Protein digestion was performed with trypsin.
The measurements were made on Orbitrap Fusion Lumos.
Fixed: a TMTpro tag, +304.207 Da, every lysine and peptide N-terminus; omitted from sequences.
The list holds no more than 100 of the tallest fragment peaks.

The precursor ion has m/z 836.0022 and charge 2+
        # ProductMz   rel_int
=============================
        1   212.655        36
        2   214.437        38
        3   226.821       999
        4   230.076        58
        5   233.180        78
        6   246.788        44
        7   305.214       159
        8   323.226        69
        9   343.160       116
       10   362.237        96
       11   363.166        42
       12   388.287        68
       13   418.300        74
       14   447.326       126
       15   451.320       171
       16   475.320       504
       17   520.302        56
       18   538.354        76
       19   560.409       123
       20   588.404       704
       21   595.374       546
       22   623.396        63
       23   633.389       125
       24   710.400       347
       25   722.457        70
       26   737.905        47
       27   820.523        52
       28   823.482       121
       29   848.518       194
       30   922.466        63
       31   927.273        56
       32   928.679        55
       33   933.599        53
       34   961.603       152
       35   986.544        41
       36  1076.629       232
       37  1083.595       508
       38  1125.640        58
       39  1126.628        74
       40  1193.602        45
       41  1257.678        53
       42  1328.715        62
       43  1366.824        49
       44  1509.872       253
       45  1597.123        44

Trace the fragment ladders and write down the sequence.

The precursor is at m/z 836.0022, its charge is 2+, and its neutral mass is 1669.990 Da.

y ions: C-terminus first, starting mass water plus a proton (19.018):
y1 451.320: +432.302 = K(+304.21)
y2 538.354: +87.034 = S
y3 595.374: +57.020 = G
y4 710.400: +115.026 = tentatively D
y5 823.482: +113.082 = L/I
y6 986.544: +163.062 = Y
y7 1083.595: +97.051 = P
Spacing between the final y ion and MH+: 587.40 = residues left unassigned

We read the b series from the N-terminus, starting from a proton (1.007):
b1 362.237: +361.230 = G with the terminal +304.21
b2 475.320: +113.083 = L/I
b3 588.404: +113.084 = L/I
b5 848.518: +260.114 = a gap consistent with L/I + M(+15.99), or P + Y
b6 961.603: +113.085 = L/I
b7 1076.629: +115.026 = tentatively D
From the last b ion up to MH+ less water: 576.36 = residues left unassigned

Result: GLLPYL[115.026 Da]GSK, incomplete where a mass is shown. Read L as L or I.

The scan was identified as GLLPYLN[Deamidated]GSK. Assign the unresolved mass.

- N[Deamidated]: calculated 115.027, observed 115.026
The peptide's calculated mass is 1669.990 Da.

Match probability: 99%
Labelled peaks: 588.404 (b3) | 595.374 (y3) | 1083.595 (y7) | 475.320 (b2) | 710.400 (y4) | 1076.629 (b7) | 848.518 (b5) | 451.320 (y1) | 305.214 (tag ion) | 961.603 (b6) | 447.326 (a2) | 560.409 (a3) | 823.482 (y5) | 362.237 (b1) | 538.354 (y2) | 820.523 (a5) | 986.544 (y6)